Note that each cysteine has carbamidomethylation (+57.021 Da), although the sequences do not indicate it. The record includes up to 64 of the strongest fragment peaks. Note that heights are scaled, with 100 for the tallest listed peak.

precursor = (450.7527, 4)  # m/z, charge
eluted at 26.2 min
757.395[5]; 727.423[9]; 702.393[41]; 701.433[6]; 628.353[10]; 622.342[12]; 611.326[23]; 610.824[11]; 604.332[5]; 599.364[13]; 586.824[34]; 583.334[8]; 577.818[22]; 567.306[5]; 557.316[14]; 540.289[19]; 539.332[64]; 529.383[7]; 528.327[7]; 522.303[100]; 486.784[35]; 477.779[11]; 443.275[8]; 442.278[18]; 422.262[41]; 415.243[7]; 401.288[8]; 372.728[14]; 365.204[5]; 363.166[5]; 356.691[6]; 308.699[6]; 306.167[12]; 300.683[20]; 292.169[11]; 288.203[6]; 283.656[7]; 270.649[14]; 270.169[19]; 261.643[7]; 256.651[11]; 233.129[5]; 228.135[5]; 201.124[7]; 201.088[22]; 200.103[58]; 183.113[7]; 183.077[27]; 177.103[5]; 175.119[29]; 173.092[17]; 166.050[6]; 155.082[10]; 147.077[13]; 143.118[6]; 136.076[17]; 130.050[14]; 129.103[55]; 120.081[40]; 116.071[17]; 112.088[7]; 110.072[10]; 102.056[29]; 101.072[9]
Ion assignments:
- 175.119: y1 +R
- 308.699: y5^2+
- 372.728: y6^2+ +Q
- 422.262: y7^2+ +V
- 486.784: y8^2+ +E
- 522.303: y9^2+ +A
- 586.824: y10^2+ +E
- 622.342: y11^2+ +A
- 443.275: b4
- 557.316: b5 +N
- 628.353: b6 +A
- 757.395: b7 +E
- 415.243: y3-17
- 528.327: y4-17
- 599.364: y5-17
- 727.423: y6-17
- 477.779: y8-18^2+
- 577.818: y10-18^2+
- 540.289: b5-17
- 270.649: b5-17^2+
- 611.326: b6-17
- 306.167: b6-17^2+
- 173.092: internal-AE-28
- 183.077: internal-AE-18
- 200.103: internal-QA
- 201.088: internal-AE
- 228.135: internal-VQ
- 442.278: internal-ALTR
- 101.072: Q immonium
- 102.056: E immonium
- 112.088: R-17 immonium
Candidate sequences:
#1 KRASNAEAEVQALTRR - 0.99
Calculated mass: 1798.9762 Da
Intensity explained: 58%
Cleavages seen: 9 of 15
Observed mass: 1798.982 Da

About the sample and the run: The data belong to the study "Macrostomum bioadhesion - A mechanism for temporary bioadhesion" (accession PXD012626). The origin of the sample is Macrostomum lignano. Recorded for this sample: strain: DV1; material: tail tissue; extract: deglycosylated. Proteolysis was carried out with Lys-N. MS/MS on Q Exactive, fragmentation by HCD.